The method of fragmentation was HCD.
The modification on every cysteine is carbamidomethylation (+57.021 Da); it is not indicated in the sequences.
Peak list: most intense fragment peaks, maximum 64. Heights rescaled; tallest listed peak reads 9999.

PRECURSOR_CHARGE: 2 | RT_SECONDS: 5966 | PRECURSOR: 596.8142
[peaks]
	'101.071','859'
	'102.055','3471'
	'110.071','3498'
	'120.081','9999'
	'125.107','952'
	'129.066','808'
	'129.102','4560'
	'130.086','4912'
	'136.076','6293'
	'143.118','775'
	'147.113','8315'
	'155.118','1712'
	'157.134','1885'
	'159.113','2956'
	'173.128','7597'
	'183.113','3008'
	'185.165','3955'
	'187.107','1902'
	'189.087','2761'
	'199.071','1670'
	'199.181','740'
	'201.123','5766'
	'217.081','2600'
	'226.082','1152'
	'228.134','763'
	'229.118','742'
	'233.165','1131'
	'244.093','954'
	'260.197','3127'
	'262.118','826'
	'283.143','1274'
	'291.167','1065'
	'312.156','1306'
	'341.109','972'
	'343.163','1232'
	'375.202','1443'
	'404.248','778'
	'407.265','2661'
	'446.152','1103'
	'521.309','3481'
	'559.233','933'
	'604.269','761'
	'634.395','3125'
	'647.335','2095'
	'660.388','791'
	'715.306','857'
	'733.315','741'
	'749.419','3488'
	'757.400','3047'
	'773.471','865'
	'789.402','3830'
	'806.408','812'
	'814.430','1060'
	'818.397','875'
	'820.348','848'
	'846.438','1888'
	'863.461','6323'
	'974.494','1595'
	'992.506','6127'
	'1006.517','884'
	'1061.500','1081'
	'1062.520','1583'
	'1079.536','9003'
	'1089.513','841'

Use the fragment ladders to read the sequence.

The precursor at m/z 596.8142 with charge 2+ has a neutral mass of 1191.614 Da.

y series (read from the C-terminus; start 19.018, water plus a proton):
y1 147.113: +128.095 = K
y2 260.197: +113.084 = L/I
y3 407.265: +147.068 = F
y4 521.309: +114.044 = N
y5 634.395: +113.086 = L/I
y6 749.419: +115.024 = D
y7 863.461: +114.042 = N
y8 992.506: +129.045 = E
y9 1079.536: +87.030 = S
Gap from the last y ion to MH+: 113.09 = L/I

Beginning at a proton (1.007), read the b ions from the N-terminus:
b2 201.123: +200.116 = possibly L/I + S, or T + V
b? 559.233: +358.110 = an unread stretch

The matching sequence is LSENDLNFIK, which has a calculated mass of 1191.614 Da. Caveat: nothing in these steps tells L from I.

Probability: 99%
Annotated peaks:
102.055  imm. E
120.081  imm. F
129.102  y1-H2O
130.086  y1-NH3
147.113  y1
173.128  a2
183.113  b2-H2O
189.087  int SE-CO
199.071  int SE-H2O
201.123  b2
217.081  int SE
226.082  int EN-H2O
228.134  int LN
229.118  int DL
244.093  int EN
260.197  y2
262.118  int NF
312.156  b3-H2O
343.163  int NDL
375.202  int LNF
407.265  y3
446.152  int SEND
521.309  y4
559.233  b5
634.395  y5
749.419  y6
846.438  y7-NH3
863.461  y7
974.494  y8-H2O
992.506  y8
1062.520  y9-NH3
1079.536  y9